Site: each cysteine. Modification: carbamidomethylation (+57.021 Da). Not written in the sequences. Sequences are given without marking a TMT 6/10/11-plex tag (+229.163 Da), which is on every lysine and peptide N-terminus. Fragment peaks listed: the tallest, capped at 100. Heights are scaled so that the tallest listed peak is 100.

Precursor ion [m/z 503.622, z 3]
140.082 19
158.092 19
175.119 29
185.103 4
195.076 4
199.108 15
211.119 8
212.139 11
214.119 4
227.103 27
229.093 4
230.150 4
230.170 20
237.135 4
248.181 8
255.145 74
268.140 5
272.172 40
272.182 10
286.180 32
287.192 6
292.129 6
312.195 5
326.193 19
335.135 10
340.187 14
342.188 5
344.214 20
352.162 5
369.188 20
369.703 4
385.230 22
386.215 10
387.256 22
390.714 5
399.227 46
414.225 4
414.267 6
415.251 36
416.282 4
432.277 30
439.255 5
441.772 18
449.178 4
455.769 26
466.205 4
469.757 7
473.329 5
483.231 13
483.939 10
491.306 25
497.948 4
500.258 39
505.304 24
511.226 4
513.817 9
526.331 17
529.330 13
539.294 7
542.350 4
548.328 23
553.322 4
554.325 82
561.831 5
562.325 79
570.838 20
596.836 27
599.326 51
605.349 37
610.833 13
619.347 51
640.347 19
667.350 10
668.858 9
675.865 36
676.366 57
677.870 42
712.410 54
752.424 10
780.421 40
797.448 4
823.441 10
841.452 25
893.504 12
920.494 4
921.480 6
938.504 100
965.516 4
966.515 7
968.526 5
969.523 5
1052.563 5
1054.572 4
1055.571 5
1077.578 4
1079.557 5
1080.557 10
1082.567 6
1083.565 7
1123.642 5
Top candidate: GGARPELVNNPR
Confidence: 99%
Cleavages seen: 11 of 11
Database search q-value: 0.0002
Precursor neutral mass: 1507.844 Da
Explained peaks:
158.092	y1-NH3
175.119	y1
199.108	int PE-CO
214.119	int VN
227.103	int PE
229.093	int NN
230.170	whole tag
255.145	y2-NH3
272.172	y2
286.180	b4 2+
287.192	b1
326.193	b5-NH3 2+
340.187	int PEL
344.214	b2
369.188	y3-NH3
386.215	y3
387.256	a3
390.714	b6-NH3 2+
399.227	b6 2+
415.251	b3
439.255	int PELV
455.769	b7 2+
469.757	y8 2+
483.231	y4-NH3
497.948	precursor-NH3 3+
500.258	y4
505.304	b8 2+
539.294	y9-NH3 2+
553.322	b9-H2O 2+
554.325	b4-NH3
562.325	b9 2+
599.326	y5
610.833	b10-NH3 2+
619.347	b10 2+
712.410	y6
780.421	b6-NH3
797.448	b6
823.441	y7-H2O
841.452	y7
893.504	b7-NH3
920.494	y8-H2O
921.480	y8-NH3
938.504	y8
1077.578	y9-NH3
1123.642	b9

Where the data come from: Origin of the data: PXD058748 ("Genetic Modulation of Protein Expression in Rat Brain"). Organism of origin: Rattus norvegicus. Experimental condition: material: whole brain. The peptides come from proteins digested with trypsin. Acquired on Orbitrap Fusion with HCD.